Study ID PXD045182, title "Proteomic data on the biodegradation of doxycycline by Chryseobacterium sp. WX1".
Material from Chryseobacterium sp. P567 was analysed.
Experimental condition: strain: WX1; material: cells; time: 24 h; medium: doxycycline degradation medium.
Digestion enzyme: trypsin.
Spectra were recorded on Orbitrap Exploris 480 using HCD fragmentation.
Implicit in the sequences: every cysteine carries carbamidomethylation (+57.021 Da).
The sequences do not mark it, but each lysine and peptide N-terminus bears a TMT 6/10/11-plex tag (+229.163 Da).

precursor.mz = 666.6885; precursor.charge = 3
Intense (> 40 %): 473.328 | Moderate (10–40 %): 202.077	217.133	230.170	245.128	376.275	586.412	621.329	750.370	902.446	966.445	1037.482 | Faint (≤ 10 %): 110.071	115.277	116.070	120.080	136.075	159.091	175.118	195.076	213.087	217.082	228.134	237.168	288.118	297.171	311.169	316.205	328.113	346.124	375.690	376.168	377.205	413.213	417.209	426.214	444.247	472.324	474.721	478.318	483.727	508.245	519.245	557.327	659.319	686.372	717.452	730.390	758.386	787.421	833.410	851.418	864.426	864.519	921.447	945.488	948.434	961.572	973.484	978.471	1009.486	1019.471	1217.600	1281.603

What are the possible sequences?
M[Oxidation]MIETDAPFMLPK
Confidence in the match: very likely

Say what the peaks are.
y2+: 473.328
b7+: 1037.482
b6+: 966.445
y1+: 376.275
internal PF-CO: 217.133
b6-CH4SO+: 902.446
internal PF: 245.128
whole tag: 230.170
b4+: 750.370
y3+: 586.412
b3+: 621.329
y2++: 237.168
b7-CH4SO+: 973.484
y4+: 717.452
internal PFM: 376.168
immonium F: 120.080
b2+: 508.245
internal TD: 217.082
y5+: 864.519
b1+: 377.205
b4-CH4SO+: 686.372
y6+: 961.572
b9+: 1281.603
b9-CH4SO+: 1217.600
b7-H2O+: 1019.471
b5+: 851.418
b3-CH4SO+: 557.327
a7+: 1009.486
internal ETD-H2O: 328.113
internal ETD: 346.124
b6-H2O+: 948.434
b5-H2O+: 833.410
b5-CH4SO+: 787.421
b2-CH4SO+: 444.247
internal TDA: 288.118

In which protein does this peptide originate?
Hydrolase TatD (EG352_19235, A0AAD0YZG9, Chryseobacterium indologenes), residues 202 to 214 (not unique: other genes encoding it, 5).

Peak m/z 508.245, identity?
mz=508.245; ion=b2+; description=the first 2 residues (MM), charge 1+